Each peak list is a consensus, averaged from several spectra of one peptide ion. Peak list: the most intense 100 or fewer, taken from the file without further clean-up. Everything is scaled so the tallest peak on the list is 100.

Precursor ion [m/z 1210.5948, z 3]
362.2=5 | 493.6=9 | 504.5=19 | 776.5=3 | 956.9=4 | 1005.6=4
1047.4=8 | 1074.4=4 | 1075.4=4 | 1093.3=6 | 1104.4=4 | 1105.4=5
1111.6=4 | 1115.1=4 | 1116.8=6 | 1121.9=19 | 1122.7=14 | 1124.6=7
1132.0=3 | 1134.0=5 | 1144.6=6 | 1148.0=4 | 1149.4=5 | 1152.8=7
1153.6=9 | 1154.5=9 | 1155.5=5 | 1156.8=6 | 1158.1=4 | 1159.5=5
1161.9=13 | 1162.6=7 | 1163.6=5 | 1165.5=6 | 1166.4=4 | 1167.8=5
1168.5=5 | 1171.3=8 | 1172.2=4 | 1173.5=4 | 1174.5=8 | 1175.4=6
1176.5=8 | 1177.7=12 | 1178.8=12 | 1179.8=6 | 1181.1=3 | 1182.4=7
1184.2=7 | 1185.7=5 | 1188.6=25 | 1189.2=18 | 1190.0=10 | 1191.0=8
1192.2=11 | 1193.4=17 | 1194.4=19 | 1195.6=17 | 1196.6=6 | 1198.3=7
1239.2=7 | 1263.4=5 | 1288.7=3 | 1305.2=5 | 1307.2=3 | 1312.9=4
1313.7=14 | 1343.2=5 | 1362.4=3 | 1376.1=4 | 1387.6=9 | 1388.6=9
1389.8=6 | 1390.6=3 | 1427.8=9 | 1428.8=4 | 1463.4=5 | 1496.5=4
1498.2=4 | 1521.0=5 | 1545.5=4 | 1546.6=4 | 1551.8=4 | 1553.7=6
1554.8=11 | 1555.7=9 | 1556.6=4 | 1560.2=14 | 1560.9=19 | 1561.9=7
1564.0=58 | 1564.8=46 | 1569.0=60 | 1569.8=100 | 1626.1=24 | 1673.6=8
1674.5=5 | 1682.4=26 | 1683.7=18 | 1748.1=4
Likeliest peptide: HELLPSVNDVIAVGPSHFYATNDHYFSDPFLK
Match probability: 99%
Not ruled out: none in contention
Chemical formula: C169H241N41O49
Calculated monoisotopic mass: 3628.7627 Da
Organism: Rattus norvegicus
Residues the ladder does not order: H1-E2, S6-V7, N8-D9, V10-A12, G14-Y19, A20-D23, H24-D28, P29-L31
Assigned peaks: 504.5: y4; 1153.6: y9; 1554.8: y13; 1171.3: y20^2; 1521.0: y27^2; 1569.0: y28^2 +P; 1626.1: y29^2 +L; 1682.4: y30^2 +L; 776.5: b7; 1005.6: b9 +ND; 1288.7: b12 +VIA; 1387.6: b13 +V; 1239.2: b23^2; 1564.0: b28^2; 1161.9: b31^3 +PFL; 1560.2: y28-H2O^2; 362.2: b3-H2O; 1121.9: y19^2 or y30^3; 1427.8: y25^2 or b14-NH3; 1388.6: b13+i; 1555.7: y13+i

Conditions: Derived from Rattus norvegicus. Ion dissociation was performed by CID. Expect fragment mass errors of up to 0.5 m/z.